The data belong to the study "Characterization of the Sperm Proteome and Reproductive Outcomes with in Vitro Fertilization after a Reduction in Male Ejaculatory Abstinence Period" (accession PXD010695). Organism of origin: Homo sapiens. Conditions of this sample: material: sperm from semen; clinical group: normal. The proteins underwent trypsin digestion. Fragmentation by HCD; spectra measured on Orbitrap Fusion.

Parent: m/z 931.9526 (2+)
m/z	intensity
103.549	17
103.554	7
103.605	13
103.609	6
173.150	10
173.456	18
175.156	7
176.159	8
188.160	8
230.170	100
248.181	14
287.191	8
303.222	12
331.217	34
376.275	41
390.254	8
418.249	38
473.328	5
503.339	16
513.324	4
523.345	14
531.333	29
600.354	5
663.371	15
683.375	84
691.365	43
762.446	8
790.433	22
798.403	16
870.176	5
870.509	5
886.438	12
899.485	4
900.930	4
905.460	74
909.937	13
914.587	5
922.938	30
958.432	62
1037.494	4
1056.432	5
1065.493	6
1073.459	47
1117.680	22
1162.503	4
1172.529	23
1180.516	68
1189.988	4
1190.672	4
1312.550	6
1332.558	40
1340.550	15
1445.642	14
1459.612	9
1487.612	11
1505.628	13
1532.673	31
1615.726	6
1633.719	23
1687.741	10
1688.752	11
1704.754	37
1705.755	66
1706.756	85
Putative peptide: (tmt)-TSLC(cam)VDC(cam)DC(cam)FK(tmt) [confident]
Mods: a TMT 6/10/11-plex tag on the N-terminus, carbamidomethylation on C4, carbamidomethylation on C7, carbamidomethylation on C9 and a TMT 6/10/11-plex tag on K11; Formula: C72[13C]8H129N17[15N]2O25S3; Intensity explained: 67%; Cleavages seen: 10 of 10; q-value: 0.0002; From protein: Lipase member I (LIPI, Q6XZB0); Organism: Homo sapiens; Order not shown by the fragments: none
Ion assignments:
103.549	17	unknown
103.554	7	unknown
103.605	13	unknown
103.609	6	unknown
173.150	10	unknown
173.456	18	unknown
175.156	7	unknown
176.159	8	unknown
188.160	8	unknown
230.170	100	intact tag
248.181	14	unknown
287.191	8	unknown
303.222	12	a1
331.217	34	b1
376.275	41	y1
390.254	8	a2
418.249	38	b2
473.328	5	unknown
503.339	16	a3
513.324	4	b3-H2O
523.345	14	y2
531.333	29	b3
600.354	5	unknown
663.371	15	a4
683.375	84	y3
691.365	43	b4
762.446	8	unknown
790.433	22	b5
798.403	16	y4
870.176	5	unknown
870.509	5	unknown
886.438	12	unknown
899.485	4	unknown
900.930	4	unknown
905.460	74	b6
909.937	13	unknown
914.587	5	unknown
922.938	30	prec-H2O++
958.432	62	y5
1037.494	4	a7
1056.432	5	y6-NH3
1065.493	6	b7
1073.459	47	y6
1117.680	22	unknown
1162.503	4	b8-H2O
1172.529	23	y7
1180.516	68	b8
1189.988	4	unknown
1190.672	4	unknown
1312.550	6	a9
1332.558	40	y8
1340.550	15	b9
1445.642	14	y9
1459.612	9	a10
1487.612	11	b10
1505.628	13	unknown
1532.673	31	y10
1615.726	6	unknown
1633.719	23	unknown
1687.741	10	unknown
1688.752	11	unknown
1704.754	37	unknown
1705.755	66	unknown
1706.756	85	unknown